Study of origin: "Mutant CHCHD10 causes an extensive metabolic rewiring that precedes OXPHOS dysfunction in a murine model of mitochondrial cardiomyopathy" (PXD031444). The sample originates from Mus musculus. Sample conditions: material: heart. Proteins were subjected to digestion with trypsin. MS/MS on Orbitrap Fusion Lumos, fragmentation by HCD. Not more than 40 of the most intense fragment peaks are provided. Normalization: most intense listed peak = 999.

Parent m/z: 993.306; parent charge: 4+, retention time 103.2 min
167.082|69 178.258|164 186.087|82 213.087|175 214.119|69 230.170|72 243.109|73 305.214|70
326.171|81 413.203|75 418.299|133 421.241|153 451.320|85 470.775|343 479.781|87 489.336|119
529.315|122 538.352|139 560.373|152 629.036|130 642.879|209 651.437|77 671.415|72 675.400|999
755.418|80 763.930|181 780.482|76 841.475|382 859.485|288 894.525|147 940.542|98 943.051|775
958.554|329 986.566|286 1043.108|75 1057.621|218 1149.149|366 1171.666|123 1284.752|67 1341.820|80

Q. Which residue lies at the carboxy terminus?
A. The residue is lysine (K).

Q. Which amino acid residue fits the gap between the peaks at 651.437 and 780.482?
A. The separation is 129.045, consistent with glutamate (E) at residue mass 129.043.

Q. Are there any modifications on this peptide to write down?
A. Yes, a TMTpro tag on the N-terminus, a TMTpro tag on K24 and a TMTpro tag on K29.

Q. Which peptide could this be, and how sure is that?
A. [TMTpro]-LAADPSVVNLGQGFPDISPPSYVK[TMTpro]EELSK[TMTpro] (confidence 0.99)

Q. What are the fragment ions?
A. 451.320 [y1] | 538.352 [y2] | 651.437 [y3] | 780.482 [y4] | 1341.820 [y6] | 671.415 [y6++] | 894.525 [y10++] | 943.051 [y11++] | 629.036 [y11+++] | 986.566 [y12++] | 1043.108 [y13++] | 1149.149 [y15++] | 418.299 [b1] | 489.336 [b2] | 560.373 [b3] | 675.400 [b4] | 859.485 [b6] | 958.554 [b7] | 1057.621 [b8] | 1171.666 [b9] | 1284.752 [b10] | 841.475 [b6-H2O] | 940.542 [b7-H2O] | 186.087 [GQ internal] | 213.087 [DP internal] | 214.119 [VN internal] | 243.109 [GQG internal] | 326.171 [PDI internal] | 413.203 [PDIS internal] | 305.214 [intact tag]

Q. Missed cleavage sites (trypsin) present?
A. Cleavage was missed after K24, for a total of 1.